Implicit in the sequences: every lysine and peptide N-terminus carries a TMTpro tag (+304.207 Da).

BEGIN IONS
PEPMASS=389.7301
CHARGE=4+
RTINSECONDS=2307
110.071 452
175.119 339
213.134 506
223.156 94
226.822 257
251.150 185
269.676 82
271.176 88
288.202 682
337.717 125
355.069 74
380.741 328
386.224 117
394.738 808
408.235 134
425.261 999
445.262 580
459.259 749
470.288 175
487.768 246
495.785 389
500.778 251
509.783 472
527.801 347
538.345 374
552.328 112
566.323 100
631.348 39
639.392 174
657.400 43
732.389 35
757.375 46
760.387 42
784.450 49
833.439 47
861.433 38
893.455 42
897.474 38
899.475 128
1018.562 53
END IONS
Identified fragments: y_1 +R = 175.119, y_2 +L = 288.202, y_3 +H = 425.261, y_3 2+ = 213.134, y_4 +L = 538.345, y_4 2+ = 269.676, y_5 +T = 639.392, b_3 2+ +RVN = 337.717, b_4 2+ +N = 394.738, b_5 2+ +E = 459.259, b_6 +T = 1018.562, b_6 2+ = 509.783, b_7 2+ +L = 566.323, y_2-NH3 = 271.176, y_3-NH3 = 408.235, b_3-NH3 = 657.400, b_4-NH3 2+ = 386.224, b_6-H2O 2+ = 500.778, int. LH-CO = 223.156, int. LH = 251.150, Imm-H = 110.071
Candidates, best first:
* RVNNETLHLR [very strong]
Mass error: -0.1 ppm
Explained intensity: 69%
Backbone bonds with an ion: 7 of 9
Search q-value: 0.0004
From protein: Uncharacterized protein (Bd3701, Q6MH57)
Stretches of unproven order: R1-N3

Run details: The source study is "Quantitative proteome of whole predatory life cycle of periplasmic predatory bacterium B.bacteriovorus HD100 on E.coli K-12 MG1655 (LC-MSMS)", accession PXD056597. The material is from Bdellovibrio bacteriovorus HD100. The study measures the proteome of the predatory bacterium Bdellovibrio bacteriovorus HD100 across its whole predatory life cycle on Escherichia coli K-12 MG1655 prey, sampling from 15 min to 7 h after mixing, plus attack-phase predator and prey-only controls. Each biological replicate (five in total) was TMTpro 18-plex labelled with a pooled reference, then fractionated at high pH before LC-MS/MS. Conditions of this sample: strain: HD100 and K-12 MG1655; material: cell pellet; genotype: wild type; medium: Ca/HEPES buffer. The proteins had been digested by trypsin. MS/MS acquired on Orbitrap Fusion Lumos.